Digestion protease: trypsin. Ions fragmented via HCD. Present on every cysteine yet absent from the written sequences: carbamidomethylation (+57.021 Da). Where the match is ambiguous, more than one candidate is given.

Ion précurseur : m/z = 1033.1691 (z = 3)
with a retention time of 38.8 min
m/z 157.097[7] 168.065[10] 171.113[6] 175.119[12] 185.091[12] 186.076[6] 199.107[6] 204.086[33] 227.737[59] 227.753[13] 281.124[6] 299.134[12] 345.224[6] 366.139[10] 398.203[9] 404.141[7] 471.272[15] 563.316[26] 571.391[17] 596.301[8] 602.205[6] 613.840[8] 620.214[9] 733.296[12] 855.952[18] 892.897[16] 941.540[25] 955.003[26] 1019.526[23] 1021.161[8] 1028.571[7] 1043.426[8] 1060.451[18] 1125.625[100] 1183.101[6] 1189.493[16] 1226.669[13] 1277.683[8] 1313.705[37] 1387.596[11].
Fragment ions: 157.097 -> GV internal, 171.113 -> LG internal, 175.119 -> y1, 185.091 -> PS internal, 199.107 -> PT internal, 281.124 -> PSN-H2O internal, 299.134 -> PSN internal, 345.224 -> y3, 398.203 -> PSNV internal, 404.141 -> SSND internal, 471.272 -> y9(2+), 563.316 -> y11(2+), 571.391 -> y5, 596.301 -> PTPSNV internal, 602.205 -> b6-H2O, 613.840 -> y12(2+), 620.214 -> b6, 733.296 -> b7, 855.952 -> y17(2+), 941.540 -> y9, 955.003 -> y19(2+), 1019.526 -> y20(2+), 1028.571 -> y10, 1043.426 -> b11-NH3, 1060.451 -> b11, 1125.625 -> y11, 1183.101 -> y24(2+), 1189.493 -> b12, 1226.669 -> y12, 1313.705 -> y13, 1387.596 -> b14
Rank 1: DTSSNDINGGVEPTPSNVSTPSPSADLLGLR - probable
Molecular formula: C128H209N37O52 | Backbone bonds with an ion: 13 of 30